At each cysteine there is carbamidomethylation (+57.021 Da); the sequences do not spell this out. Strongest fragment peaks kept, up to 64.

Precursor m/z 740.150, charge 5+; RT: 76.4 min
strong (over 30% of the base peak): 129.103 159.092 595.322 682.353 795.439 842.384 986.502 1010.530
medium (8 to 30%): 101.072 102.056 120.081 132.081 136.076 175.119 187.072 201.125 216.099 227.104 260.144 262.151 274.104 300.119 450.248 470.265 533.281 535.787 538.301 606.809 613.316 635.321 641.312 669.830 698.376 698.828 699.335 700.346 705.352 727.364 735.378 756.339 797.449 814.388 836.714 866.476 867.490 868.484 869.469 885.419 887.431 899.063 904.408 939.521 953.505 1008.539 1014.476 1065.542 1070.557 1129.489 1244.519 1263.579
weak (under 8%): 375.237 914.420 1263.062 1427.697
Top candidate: MKPSDLSQVWPEANQHFSKEIDDEANSYFQR
Estimated confidence: very likely
Competing matches: nothing close
Formula: C162H238N44O54S
Calculated mass: 3695.6951 Da
Share of listed intensity explained: 36%
Backbone bonds with an ion: 14 of 30
Protein's organism: Homo sapiens
Precursor neutral mass: 3695.714 Da
Assignments: imm. Q = 101.072 | imm. E = 102.056 | imm. F = 120.081 | imm. Y = 136.076 | imm. W = 159.092 | y_1 = 175.119 | b_2 = 260.144 | int PSD = 300.119 | y_3 = 450.248 | y_4 = 613.316 | b_11++ = 635.321 | y_5 = 700.346 | y_6 = 814.388 | y_21+++ = 842.384 | y_7 = 885.419 | b_8 = 887.431 | y_22+++ = 904.408 | b_9 = 986.502 | y_8 = 1014.476 | y_9 = 1129.489 | y_10 = 1244.519 | y_21++ = 1263.062

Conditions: Taxon: Homo sapiens. For digestion, trypsin was used. The fragmentation method was HCD.